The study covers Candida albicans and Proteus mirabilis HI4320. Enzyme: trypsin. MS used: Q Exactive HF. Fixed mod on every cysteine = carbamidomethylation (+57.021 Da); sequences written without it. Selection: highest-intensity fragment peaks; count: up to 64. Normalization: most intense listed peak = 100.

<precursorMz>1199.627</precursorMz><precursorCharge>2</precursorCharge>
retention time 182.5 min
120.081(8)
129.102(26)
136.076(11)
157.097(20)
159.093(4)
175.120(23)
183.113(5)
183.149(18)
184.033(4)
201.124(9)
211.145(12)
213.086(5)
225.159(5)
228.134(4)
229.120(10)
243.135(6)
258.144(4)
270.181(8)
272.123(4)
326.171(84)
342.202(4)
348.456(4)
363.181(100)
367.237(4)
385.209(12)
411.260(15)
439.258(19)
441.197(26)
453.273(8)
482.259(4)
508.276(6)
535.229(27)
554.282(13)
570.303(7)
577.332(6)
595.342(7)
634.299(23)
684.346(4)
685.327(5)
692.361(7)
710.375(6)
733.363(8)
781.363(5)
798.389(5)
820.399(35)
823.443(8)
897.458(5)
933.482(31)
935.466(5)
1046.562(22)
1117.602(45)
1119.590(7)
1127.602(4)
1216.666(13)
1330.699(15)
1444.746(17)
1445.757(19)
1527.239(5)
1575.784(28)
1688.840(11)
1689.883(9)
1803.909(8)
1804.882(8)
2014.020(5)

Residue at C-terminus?
Arginine, R.

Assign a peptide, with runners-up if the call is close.
GVLDPLDIMNNVAIISVVGDGMR
Confidence: very strong

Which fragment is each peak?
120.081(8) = ?
129.102(26) = a2
136.076(11) = ?
157.097(20) = b2
159.093(4) = ?
175.120(23) = y1
183.113(5) = internal IS-18
183.149(18) = internal PL-28
184.033(4) = ?
201.124(9) = internal IS
211.145(12) = internal PL
213.086(5) = internal DP
225.159(5) = ?
228.134(4) = ?
229.120(10) = internal LD
243.135(6) = ?
258.144(4) = ?
270.181(8) = b3
272.123(4) = internal VGD
326.171(84) = internal LDP
342.202(4) = internal LDI
348.456(4) = ?
363.181(100) = y3
367.237(4) = ?
385.209(12) = b4
411.260(15) = ?
439.258(19) = ?
441.197(26) = internal DPLD
453.273(8) = ?
482.259(4) = b5
508.276(6) = ?
535.229(27) = y5
554.282(13) = ?
570.303(7) = ?
577.332(6) = b6-18
595.342(7) = b6
634.299(23) = y6
684.346(4) = ?
685.327(5) = ?
692.361(7) = b7-18
710.375(6) = b7
733.363(8) = y7
781.363(5) = ?
798.389(5) = ?
820.399(35) = y8
823.443(8) = b8
897.458(5) = ?
933.482(31) = y9
935.466(5) = ?
1046.562(22) = y10
1117.602(45) = y11
1119.590(7) = ?
1127.602(4) = ?
1216.666(13) = y12
1330.699(15) = y13
1444.746(17) = y14
1445.757(19) = y14 isotope
1527.239(5) = ?
1575.784(28) = y15
1688.840(11) = ?
1689.883(9) = ?
1803.909(8) = y17
1804.882(8) = ?
2014.020(5) = y19

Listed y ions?
y1, y3, y5, y6, y7, y8, y9, y10, y11, y12, y13, y14, y15, y17 and y19.

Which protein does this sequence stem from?
Bifunctional aspartokinase/homoserine dehydrogenase (thrA, B1VJ39, Proteus mirabilis), residues 385 to 407.

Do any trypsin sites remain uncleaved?
Missed sites: 0.

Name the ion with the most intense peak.
The annotation at m/z 363.181 is y3, which stands for the last 3 residues (GMR), charge 1+.